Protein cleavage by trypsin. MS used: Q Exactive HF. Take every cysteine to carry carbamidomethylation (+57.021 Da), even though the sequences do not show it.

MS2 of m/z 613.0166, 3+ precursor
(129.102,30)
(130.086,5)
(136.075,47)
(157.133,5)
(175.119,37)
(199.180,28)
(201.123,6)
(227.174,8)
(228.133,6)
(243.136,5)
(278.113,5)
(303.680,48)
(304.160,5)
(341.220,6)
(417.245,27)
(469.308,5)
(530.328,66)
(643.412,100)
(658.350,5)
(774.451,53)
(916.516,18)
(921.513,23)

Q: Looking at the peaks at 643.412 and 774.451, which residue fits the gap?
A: The residue mass of methionine (M) is 131.040, which matches the gap of 131.039.

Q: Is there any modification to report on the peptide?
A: No reportable modification.

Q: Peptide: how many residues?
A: A total of 16 residues.

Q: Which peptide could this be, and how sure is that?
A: IKGGILGYNFMLLLER (98%)

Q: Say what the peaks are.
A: 643.412 (y5), 530.328 (y4), 774.451 (y6), 136.075 (immonium Y), 175.119 (y1), 199.180 (internal IL-CO), 417.245 (y3), 921.513 (y7), 916.516 (b9), 227.174 (internal IL), 228.133 (internal GGI), 469.308 (b5), 278.113 (internal YN), 304.160 (y2)

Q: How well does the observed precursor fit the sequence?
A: Theoretical m/z 613.0183; mass error -2.8 ppm.

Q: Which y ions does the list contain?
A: y1, y2, y3, y4, y5, y6 and y7.

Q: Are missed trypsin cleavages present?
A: Missed cleavage count: 1; located after K2.